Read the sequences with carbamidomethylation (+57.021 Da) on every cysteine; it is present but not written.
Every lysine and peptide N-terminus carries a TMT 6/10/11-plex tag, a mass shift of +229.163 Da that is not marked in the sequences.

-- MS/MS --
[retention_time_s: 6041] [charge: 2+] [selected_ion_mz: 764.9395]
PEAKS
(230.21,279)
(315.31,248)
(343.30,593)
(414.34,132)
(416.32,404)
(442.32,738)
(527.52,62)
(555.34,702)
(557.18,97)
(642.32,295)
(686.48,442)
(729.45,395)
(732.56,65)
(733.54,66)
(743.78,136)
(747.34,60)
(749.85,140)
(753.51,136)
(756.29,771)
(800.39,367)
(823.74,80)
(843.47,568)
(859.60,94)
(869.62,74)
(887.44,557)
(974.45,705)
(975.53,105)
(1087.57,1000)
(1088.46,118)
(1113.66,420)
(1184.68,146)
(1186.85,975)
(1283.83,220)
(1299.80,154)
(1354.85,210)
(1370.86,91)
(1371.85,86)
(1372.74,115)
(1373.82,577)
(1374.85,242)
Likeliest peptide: LVLMNSPEAVAR [0.99]
Elemental formula: C64[13C]4H118N17[15N]O19S
Monoisotopic mass: 1527.8646 Da
Share of listed intensity explained: 82%
Backbone bonds with an ion: 10 of 11
Source protein: 6-deoxyerythronolide-B synthase EryA1 (PAPYR_2110, A0ABQ8UUU9)
Position in protein: 2148-2159
Organism: Paratrimastix pyriformis
Order not shown by the fragments: P7-E8
Peak assignments: y4 (416.32), y6 (642.32), y7 (729.45), y8 (843.47), y9 (974.45), y10 (1087.57), y11 (1186.85), b1 (343.30), b2 (442.32), b3 (555.34), b4 (686.48), b5 (800.39), b6 (887.44), b8 (1113.66), b9 (1184.68), b10 (1283.83), b11 (1354.85), b6-18 (869.62), a1 (315.31), a2 (414.34), a3 (527.52), a6 (859.60), parent-18(2+) (756.29), y9 iso1 (975.53), y10 iso1 (1088.46)

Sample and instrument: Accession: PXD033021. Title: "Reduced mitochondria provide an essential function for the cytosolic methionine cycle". This one is from Paratrimastix pyriformis. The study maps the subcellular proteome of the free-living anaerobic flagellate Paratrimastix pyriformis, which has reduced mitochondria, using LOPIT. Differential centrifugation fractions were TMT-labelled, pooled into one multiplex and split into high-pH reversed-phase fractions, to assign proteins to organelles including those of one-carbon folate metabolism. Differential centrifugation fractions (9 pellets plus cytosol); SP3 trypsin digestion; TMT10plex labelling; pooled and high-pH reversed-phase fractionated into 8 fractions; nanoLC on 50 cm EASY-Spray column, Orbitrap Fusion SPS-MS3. Recorded for this sample: material: cells; tmt channels: differential centrifugation subcellular fractions (LOPIT). Proteolysis was carried out with trypsin. The peptide ions were fragmented by CID; the mass spectrometer was Orbitrap Fusion. Fragments were measured at unit resolution, so match them within 0.5 m/z.